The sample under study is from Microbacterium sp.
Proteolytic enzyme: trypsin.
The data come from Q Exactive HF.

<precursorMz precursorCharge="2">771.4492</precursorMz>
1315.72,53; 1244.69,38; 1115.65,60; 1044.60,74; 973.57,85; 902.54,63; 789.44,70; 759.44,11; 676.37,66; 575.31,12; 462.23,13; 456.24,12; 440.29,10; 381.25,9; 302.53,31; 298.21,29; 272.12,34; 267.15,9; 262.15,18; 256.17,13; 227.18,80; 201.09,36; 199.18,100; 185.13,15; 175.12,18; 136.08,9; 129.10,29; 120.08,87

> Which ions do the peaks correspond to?
y1 +R 175.12, y2 +S 262.15, y4 +AE 462.23, y5 +L 575.31, y6 +T 676.37, y7 +L 789.44, y8 +L 902.54, y9 +A 973.57, y10 +A 1044.60, y11 +A 1115.65, y12 +E 1244.69, y13 +A 1315.72, b2 +LL 227.18, b3 +A 298.21, a2 199.18, int LA 185.13, int AE 201.09, int AAL 256.17, int AEA 272.12

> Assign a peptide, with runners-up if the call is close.
LLAEAAALLTLAESR [0.99]

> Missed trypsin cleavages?
No missed sites.

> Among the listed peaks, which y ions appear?
y1, y2, y4, y5, y6, y7, y8, y9, y10, y11, y12 and y13.

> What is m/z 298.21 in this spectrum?
m/z 298.21 is due to b3, that is, the first 3 residues (LLA), charge 1+.

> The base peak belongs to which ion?
At m/z 199.18: a2, corresponding to the first 2 residues (LL), charge 1+, minus CO.